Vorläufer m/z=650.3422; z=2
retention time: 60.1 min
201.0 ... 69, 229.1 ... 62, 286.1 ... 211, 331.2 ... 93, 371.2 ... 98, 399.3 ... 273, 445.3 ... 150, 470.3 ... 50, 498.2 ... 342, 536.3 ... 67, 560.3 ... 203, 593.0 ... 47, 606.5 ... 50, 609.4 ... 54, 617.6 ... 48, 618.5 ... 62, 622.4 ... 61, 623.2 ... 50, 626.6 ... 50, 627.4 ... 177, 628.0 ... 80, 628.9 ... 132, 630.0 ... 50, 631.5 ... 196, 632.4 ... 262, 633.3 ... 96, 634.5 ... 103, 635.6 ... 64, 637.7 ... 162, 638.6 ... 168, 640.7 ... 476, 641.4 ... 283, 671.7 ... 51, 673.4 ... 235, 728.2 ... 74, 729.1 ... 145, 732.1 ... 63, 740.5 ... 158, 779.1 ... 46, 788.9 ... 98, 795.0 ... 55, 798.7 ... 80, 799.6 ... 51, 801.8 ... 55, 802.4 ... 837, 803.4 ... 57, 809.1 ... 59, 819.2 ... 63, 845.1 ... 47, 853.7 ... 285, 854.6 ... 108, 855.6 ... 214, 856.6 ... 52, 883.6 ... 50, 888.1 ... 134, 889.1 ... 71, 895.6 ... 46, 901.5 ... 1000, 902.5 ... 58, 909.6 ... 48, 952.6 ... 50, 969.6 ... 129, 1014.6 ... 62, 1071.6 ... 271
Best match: DLGLVELDNPSK - 0.99
Elemental formula: C56H94N14O21
Monoisotopic mass: 1298.6718 Da
Precursor mass error: -1.5 ppm
Bonds covered: 9 of 11
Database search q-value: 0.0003
Order not shown by the fragments: P10-K12
Peak annotations:
- 229.1: b2
- 286.1: b3
- 331.2: y3
- 371.2: a4
- 399.3: b4
- 445.3: y4
- 470.3: a5
- 498.2: b5
- 536.3: y10^2+
- 560.3: y5
- 593.0: y11^2+
- 609.4: b6-H2O
- 627.4: b6
- 673.4: y6
- 740.5: b7
- 802.4: y7
- 803.4: y7 iso1
- 855.6: b8
- 856.6: b8 iso1
- 901.5: y8
- 902.5: y8 iso1
- 952.6: b9-NH3
- 969.6: b9
- 1014.6: y9
- 1071.6: y10

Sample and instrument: The sample comes from Clostridioides difficile 630. Cytosolic protein from sonicated cells, 14N sample mixed 1:1 with 15N heavy standard, SDS-PAGE with 10 gel slices, in-gel trypsin digestion, iRT peptides; nanoLC C18 80 min gradient, LTQ Orbitrap Velos Pro, top-20 DDA. Experimental condition: strain: 630Δerm; material: cells; extract: cytosolic protein fraction; medium: brain heart infusion (BHI) complex medium; time: late exponential phase; internal standard: 15N-labelled cells grown on 15N-CDCM. Proteins were cut into peptides with trypsin. MS/MS on LTQ Orbitrap Velos, fragmentation by CID. MS2 resolution: low (0.5 m/z tolerance).